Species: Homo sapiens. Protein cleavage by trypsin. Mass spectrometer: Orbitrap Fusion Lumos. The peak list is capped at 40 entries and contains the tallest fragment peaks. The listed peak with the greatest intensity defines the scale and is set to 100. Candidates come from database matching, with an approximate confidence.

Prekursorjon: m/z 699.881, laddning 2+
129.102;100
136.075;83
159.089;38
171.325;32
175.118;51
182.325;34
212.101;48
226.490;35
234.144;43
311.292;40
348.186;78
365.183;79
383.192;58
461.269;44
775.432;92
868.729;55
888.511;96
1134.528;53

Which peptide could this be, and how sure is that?
[Gln->pyro-Glu]-QGLTQLSNLLNSK
Confidence in the match: very high, 99%

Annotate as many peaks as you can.
129.102: y1-H2O
234.144: y2
348.186: y3
365.183: b4-H2O
383.192: b4
461.269: y4
775.432: y7
888.511: y8